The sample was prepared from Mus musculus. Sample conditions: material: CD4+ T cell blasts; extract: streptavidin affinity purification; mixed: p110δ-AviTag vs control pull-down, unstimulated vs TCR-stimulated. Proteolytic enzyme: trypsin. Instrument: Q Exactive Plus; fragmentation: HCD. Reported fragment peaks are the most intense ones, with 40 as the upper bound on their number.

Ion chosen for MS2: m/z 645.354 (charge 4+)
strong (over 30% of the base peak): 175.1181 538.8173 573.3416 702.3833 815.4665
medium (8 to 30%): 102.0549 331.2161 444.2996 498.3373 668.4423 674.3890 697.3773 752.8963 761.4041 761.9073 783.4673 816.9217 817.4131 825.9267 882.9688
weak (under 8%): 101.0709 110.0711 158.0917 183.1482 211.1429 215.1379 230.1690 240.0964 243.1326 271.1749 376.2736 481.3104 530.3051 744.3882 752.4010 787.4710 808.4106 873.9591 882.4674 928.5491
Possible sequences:
1) (+229.16)-TIEELLEQTTDHRDGLPLLR [99%]
PTMs: a TMT 6/10/11-plex tag on the N-terminus | Chemical formula: C109[13C]4H189N30[15N]O37 | Calculated mass: 2577.3965 Da | Bonds covered: 13 of 19 | Protein's organism: Mus musculus | Order taken from the database: T9-D11, H12-R13, G15-L16, P17-L19
Peak assignments: 175.1181 y1+; 498.3373 y4+; 668.4423 y6+; 783.4673 y7+; 538.8173 y9++; 697.3773 y12++; 761.4041 y13++; 825.9267 y14++; 882.4674 y15++; 331.2161 b1+; 444.2996 b2+; 573.3416 b3+; 702.3833 b4+; 815.4665 b5+; 928.5491 b6+; 158.0917 y1-NH3+; 271.1749 y2-NH3+; 481.3104 y4-NH3+; 530.3051 y9-NH3++; 752.4010 y13-H2O++; 752.8963 y13-NH3++; 816.9217 y14-H2O++; 817.4131 y14-NH3++; 873.9591 y15-NH3++; 674.3890 a4+; 787.4710 a5+; 183.1482 internal-LP-CO; 211.1429 internal-LP; 215.1379 internal-IE-CO; 243.1326 internal-IE; 101.0709 imm. Q; 102.0549 imm. E; 110.0711 imm. H; 230.1690 cleaved tag; 761.9073 y13++ isotope; 882.9688 y15++ isotope